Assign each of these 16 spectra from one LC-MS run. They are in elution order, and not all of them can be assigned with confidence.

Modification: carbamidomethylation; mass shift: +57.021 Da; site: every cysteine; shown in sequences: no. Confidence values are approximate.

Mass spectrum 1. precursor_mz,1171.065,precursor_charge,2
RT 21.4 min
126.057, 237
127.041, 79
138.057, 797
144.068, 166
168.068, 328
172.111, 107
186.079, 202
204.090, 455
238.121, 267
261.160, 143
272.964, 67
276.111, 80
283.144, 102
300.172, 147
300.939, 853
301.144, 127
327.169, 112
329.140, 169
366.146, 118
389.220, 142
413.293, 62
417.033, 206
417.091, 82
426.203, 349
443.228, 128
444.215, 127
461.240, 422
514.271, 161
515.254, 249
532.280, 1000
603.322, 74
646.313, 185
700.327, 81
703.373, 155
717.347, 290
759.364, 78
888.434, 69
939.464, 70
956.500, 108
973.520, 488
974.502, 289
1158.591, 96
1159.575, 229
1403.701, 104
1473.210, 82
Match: unknown
Neutral mass: 2340.115 Da

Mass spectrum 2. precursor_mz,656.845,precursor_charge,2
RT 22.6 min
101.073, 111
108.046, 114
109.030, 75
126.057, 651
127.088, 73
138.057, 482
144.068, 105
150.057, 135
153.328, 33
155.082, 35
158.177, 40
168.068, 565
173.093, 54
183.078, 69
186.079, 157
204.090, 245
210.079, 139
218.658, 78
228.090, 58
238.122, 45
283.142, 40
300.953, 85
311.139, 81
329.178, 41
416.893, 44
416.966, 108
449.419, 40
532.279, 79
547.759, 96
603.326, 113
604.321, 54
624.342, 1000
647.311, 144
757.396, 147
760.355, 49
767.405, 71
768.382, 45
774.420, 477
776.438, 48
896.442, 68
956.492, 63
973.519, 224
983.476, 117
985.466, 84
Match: unknown
Neutral mass: 1311.675 Da

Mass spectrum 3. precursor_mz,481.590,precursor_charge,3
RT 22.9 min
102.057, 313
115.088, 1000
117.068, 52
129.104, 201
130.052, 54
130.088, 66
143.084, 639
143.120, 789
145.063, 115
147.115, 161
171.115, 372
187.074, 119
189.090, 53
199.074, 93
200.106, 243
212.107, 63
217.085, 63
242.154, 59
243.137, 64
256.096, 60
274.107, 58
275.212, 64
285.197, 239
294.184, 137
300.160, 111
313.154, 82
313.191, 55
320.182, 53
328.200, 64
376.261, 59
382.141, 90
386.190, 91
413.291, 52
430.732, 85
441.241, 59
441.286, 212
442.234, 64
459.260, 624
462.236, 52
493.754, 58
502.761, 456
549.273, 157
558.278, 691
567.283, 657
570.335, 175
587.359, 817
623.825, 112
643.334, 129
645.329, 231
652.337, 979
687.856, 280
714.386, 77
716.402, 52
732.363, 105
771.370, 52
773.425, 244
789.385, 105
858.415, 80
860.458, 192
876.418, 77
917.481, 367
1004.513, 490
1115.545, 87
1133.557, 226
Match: no peptide assigned
Neutral mass: 1441.748 Da

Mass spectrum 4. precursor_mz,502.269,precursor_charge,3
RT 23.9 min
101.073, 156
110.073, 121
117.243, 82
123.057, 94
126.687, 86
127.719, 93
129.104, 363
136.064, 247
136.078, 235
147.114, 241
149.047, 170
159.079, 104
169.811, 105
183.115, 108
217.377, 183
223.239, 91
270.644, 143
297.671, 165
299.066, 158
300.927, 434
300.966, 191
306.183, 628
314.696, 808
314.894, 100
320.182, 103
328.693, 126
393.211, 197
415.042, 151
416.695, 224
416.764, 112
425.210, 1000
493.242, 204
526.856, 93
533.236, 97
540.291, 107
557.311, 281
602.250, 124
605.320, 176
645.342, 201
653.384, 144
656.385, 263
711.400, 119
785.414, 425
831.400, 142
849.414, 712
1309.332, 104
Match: KKGDQVPM(+15.99)EEVTK
Confidence in the match: 70%
Also possible: another sequence or form (prob. 30%)
Neutral mass: 1503.785 Da
Interpreted peaks: 147.114 [y1], 605.320 [y5], 849.414 [y7], 425.210 [y7 2+], 129.104 [b2 2+], 557.311 [b5], 656.385 [b6], 328.693 [b6 2+], 785.414 [y7-CH4SO], 831.400 [y7-H2O], 393.211 [y7-CH4SO 2+], 416.695 [y7-NH3 2+], 540.291 [b5-NH3], 270.644 [b5-NH3 2+], 320.182 [b6-NH3 2+], 101.073 [Q immonium]

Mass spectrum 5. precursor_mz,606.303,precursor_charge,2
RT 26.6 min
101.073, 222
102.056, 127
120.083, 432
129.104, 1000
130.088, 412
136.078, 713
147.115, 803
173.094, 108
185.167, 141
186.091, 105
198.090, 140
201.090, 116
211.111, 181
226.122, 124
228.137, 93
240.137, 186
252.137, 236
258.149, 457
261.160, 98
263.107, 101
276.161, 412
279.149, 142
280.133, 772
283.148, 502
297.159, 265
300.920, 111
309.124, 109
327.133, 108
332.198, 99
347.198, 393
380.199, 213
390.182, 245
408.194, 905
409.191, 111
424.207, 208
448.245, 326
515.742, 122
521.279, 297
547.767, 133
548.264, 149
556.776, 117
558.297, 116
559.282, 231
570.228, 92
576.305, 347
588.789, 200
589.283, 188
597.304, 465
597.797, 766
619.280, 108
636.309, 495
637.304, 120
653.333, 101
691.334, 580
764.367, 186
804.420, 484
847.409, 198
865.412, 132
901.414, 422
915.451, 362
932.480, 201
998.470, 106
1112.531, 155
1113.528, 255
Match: none found
Neutral mass: 1210.591 Da

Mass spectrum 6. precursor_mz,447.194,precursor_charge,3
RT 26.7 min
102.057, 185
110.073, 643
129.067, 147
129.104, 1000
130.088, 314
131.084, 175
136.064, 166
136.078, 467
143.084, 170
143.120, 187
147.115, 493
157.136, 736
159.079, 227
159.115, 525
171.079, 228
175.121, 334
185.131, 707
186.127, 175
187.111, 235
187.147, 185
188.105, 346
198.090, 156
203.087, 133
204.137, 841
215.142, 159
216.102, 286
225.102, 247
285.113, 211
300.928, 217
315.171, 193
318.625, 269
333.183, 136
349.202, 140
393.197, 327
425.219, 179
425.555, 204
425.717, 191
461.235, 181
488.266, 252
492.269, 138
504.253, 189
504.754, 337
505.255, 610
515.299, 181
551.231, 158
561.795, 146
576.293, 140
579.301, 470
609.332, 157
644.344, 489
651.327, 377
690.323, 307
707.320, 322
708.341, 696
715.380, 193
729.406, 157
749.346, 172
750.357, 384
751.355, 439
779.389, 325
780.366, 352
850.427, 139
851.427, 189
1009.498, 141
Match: unknown
Neutral mass: 1338.560 Da

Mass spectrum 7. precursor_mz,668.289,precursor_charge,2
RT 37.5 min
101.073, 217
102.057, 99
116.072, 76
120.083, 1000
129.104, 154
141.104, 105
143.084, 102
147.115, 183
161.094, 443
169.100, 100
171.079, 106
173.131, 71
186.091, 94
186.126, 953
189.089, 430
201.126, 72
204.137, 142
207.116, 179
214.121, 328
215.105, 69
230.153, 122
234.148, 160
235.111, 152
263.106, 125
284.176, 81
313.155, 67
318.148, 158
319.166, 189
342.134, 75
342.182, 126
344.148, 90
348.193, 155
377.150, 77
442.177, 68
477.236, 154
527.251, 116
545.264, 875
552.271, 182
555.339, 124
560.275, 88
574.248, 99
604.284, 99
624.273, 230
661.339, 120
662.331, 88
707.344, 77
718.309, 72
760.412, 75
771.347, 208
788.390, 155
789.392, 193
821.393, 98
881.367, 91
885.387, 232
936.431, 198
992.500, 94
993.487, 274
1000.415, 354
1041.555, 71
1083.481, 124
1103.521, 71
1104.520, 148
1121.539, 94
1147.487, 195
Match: no confident match
Neutral mass: 1334.563 Da

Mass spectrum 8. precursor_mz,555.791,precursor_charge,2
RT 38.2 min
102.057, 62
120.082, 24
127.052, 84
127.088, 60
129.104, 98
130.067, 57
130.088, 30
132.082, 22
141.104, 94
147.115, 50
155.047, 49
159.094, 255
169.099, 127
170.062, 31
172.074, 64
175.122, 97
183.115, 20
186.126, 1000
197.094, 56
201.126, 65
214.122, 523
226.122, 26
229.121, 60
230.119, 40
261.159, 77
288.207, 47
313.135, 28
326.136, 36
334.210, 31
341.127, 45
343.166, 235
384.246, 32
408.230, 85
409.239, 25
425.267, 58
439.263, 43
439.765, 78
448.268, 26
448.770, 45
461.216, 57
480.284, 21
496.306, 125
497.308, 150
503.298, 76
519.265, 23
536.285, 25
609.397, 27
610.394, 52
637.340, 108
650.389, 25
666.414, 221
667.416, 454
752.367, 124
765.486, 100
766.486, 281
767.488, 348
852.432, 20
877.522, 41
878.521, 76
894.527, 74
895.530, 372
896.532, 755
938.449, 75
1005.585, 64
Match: unknown
Neutral mass: 1109.567 Da

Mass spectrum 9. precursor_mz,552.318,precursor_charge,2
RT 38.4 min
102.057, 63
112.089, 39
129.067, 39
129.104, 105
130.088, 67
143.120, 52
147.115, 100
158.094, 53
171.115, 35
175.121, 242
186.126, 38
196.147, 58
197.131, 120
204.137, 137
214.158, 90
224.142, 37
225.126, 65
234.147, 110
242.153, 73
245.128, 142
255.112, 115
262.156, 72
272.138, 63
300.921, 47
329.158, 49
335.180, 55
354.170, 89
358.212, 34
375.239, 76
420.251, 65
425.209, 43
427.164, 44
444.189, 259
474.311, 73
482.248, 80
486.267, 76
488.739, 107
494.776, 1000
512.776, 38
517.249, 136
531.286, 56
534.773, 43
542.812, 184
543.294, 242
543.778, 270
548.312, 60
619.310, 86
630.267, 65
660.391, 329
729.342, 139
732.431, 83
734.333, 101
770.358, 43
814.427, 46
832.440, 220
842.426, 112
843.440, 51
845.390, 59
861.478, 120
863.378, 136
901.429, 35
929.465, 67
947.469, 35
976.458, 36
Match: QLEALQSVSK selected as M+1
Confidence in the match: 90%
Also possible: nothing close
Neutral mass: 1102.621 Da (M+1 peak)
Interpreted peaks: 147.115 [y1], 234.147 [y2], 420.251 [y4], 548.312 [y5], 732.431 [y7], 861.478 [y8], 242.153 [b2], 129.104 [y1-H2O], 130.088 [y1-NH3], 531.286 [y5-NH3], 358.212 [y7-NH3 2+], 224.142 [b2-H2O], 225.126 [b2-NH3], 354.170 [b3-NH3], 425.209 [b4-NH3], 214.158 [a2], 542.812 [precursor-H2O 2+], 102.057 [E immonium]
Probable second peptide in the scan: DRGDWVISR, 2+, precursor 552.29. Ions: 175.121 [y1], 262.156 [y2], 272.138 [b2], 329.158 [b3], 375.239 [y3], 444.189 [b4], 474.311 [y4], 630.267 [b5], 660.391 [y5], 729.342 [b6], 832.440 [y7], 842.426 [b7], 929.465 [b8]

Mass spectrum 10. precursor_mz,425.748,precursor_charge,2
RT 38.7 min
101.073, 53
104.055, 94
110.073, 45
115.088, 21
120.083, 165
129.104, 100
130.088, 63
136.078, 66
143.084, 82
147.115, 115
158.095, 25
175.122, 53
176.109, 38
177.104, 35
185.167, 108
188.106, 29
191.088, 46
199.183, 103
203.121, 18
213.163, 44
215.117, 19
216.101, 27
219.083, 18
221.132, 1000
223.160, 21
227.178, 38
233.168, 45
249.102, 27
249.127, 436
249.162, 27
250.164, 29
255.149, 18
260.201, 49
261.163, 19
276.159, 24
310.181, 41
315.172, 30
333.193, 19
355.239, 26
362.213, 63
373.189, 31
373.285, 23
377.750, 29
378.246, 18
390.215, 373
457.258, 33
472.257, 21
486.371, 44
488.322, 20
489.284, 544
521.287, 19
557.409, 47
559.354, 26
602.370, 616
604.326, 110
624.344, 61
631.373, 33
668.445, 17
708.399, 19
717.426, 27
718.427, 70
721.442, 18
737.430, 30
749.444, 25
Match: not identified
Neutral mass: 849.481 Da

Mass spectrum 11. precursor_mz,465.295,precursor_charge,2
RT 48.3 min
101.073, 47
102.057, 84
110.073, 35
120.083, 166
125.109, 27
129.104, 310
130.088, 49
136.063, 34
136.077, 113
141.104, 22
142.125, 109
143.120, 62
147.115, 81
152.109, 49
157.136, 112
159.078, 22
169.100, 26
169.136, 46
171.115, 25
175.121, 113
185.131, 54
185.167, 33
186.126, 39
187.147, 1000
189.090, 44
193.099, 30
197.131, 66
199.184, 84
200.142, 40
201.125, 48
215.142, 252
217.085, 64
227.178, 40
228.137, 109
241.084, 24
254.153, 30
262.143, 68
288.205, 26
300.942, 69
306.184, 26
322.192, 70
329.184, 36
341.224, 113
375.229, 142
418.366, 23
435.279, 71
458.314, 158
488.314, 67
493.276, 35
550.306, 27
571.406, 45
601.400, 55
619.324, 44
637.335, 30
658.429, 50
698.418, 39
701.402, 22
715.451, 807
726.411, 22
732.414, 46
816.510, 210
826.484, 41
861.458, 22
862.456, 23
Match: TINLILDK
Confidence in the match: 98%
Also possible: nothing close
Neutral mass: 928.575 Da
Interpreted peaks: 147.115 [y1], 262.143 [y2], 375.229 [y3], 488.314 [y4], 601.400 [y5], 715.451 [y6], 215.142 [b2], 329.184 [b3], 129.104 [y1-H2O], 130.088 [y1-NH3], 698.418 [y6-NH3], 197.131 [b2-H2O], 187.147 [a2], 341.224 [internal INL]

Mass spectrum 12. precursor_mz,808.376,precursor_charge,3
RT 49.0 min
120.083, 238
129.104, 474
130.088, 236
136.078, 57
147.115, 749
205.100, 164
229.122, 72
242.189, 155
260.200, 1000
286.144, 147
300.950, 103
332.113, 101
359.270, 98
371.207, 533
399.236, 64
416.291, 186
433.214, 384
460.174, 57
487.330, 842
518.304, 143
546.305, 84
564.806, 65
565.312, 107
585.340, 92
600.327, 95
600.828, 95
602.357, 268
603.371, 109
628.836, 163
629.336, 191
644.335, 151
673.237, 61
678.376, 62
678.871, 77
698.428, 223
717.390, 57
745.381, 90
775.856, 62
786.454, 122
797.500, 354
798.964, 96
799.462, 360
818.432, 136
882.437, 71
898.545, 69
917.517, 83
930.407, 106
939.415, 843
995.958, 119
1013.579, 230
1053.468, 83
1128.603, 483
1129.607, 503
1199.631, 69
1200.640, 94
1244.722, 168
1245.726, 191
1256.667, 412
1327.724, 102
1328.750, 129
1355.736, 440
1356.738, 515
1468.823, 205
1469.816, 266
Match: unknown
Neutral mass: 2422.106 Da

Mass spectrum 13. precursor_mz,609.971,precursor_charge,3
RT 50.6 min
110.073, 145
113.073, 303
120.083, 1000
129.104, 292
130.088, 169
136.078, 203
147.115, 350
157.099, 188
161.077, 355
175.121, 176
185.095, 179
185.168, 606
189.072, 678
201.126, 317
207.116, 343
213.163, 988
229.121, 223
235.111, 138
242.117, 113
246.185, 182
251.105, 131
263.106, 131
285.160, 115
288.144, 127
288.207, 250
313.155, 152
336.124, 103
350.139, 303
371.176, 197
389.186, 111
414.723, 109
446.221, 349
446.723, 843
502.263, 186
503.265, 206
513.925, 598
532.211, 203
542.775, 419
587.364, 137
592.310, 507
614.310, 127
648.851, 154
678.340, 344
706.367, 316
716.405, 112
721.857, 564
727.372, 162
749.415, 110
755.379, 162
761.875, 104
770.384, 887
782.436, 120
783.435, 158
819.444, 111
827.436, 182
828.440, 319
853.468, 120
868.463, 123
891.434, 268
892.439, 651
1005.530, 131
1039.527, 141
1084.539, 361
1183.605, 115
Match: none found
Neutral mass: 1826.891 Da

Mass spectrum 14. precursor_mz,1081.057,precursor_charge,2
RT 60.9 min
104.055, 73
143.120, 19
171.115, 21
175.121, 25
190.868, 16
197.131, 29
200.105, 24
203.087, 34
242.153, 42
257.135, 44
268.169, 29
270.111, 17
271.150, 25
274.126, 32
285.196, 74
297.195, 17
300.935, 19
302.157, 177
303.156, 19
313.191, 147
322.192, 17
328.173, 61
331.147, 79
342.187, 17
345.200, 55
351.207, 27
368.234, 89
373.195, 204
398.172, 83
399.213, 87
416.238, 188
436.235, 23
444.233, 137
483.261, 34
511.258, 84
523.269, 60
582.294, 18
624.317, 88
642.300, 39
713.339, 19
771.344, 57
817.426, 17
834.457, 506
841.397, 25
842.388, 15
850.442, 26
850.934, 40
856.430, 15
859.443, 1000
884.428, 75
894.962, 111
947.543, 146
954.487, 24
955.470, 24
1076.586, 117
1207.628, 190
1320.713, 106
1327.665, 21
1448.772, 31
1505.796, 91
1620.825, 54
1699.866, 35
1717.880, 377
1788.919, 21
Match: no reliable match
Neutral mass: 2160.099 Da

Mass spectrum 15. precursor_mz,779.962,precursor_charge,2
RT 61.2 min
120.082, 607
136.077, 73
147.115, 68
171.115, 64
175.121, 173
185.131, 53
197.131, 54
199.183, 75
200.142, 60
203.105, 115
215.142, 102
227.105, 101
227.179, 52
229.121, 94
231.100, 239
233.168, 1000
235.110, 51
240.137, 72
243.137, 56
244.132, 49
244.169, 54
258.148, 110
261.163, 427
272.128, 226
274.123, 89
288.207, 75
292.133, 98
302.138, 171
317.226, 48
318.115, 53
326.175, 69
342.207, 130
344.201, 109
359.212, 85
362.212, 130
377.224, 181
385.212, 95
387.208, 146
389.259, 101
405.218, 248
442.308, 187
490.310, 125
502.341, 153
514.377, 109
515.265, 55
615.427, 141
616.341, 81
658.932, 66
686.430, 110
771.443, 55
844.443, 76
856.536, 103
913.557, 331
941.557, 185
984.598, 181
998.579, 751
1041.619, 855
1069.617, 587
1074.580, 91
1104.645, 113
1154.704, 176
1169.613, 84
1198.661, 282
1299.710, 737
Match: no reliable match
Neutral mass: 1557.909 Da

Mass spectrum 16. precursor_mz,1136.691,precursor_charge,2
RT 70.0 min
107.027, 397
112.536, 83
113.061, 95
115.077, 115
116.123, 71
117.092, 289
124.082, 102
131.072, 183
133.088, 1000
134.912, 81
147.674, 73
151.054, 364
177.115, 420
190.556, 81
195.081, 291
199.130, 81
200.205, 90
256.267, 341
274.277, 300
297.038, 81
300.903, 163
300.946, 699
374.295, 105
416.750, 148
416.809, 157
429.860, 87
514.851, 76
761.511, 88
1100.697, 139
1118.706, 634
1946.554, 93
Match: no confident match
Neutral mass: 2271.367 Da

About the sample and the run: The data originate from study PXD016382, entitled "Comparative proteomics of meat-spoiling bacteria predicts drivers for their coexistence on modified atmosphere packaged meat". The sample: material: bacterial cells; medium: meat simulation medium; time: exponential growth phase. The protease here was trypsin. Spectra were recorded on Q Exactive HF-X using HCD fragmentation.